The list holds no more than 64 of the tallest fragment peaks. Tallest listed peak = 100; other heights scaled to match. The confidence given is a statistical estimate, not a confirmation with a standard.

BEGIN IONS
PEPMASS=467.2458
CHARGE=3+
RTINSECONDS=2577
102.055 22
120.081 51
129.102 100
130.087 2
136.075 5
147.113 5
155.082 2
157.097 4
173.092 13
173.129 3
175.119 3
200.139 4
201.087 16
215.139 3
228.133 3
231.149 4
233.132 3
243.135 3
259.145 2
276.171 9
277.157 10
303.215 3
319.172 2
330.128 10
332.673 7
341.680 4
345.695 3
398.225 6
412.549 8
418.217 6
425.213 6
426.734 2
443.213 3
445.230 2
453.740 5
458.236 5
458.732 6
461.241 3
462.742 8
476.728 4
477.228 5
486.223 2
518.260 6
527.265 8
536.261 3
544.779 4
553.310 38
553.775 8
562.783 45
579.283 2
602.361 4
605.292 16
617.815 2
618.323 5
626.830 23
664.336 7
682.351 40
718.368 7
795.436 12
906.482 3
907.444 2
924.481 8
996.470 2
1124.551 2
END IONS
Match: FKAEELESYRK, 0.99
Mods: none; Calculated monoisotopic mass: 1398.7143 Da; Mass error: +0.9 ppm; Matched intensity: 85%; Backbone bonds with an ion: 9 of 10; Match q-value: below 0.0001; Order not fixed by the main ion series: S8-Y9
Peak labels: y1 +K = 147.113, y2 +R = 303.215, y4 +SY = 553.310, y4++ = 277.157, y5 +E = 682.351, y5++ = 341.680, y6 +L = 795.436, y6++ = 398.225, y7 +E = 924.481, y7++ = 462.742, y8++ +E = 527.265, y9 +A = 1124.551, y9++ = 562.783, y10++ +K = 626.830, b2 +FK = 276.171, b5 +AEE = 605.292, y1-H2O = 129.102, y1-NH3 = 130.087, y5-H2O = 664.336, y5-H2O++ = 332.673, y7-NH3 = 907.444, y7-H2O++ = 453.740, y8-H2O++ = 518.260, y9-H2O++ = 553.775, y10-NH3++ = 618.323, b2-NH3 = 259.145, b4-H2O = 458.236, parent-H2O+++ = 461.241, internal AE-CO = 173.092, internal KA = 200.139, internal AE = 201.087, internal EL-CO = 215.139, internal EL = 243.135, internal AEE = 330.128, internal AEEL = 443.213, E immonium = 102.055, F immonium = 120.081, Y immonium = 136.075

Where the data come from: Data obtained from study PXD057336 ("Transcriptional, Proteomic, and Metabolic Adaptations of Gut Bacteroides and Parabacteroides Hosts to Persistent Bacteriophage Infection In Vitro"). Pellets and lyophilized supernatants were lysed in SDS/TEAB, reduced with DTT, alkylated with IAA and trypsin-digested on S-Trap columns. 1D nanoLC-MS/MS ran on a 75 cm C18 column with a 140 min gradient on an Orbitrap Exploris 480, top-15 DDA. The proteins had been digested by trypsin. Instrument and fragmentation method: Orbitrap Exploris 480, HCD.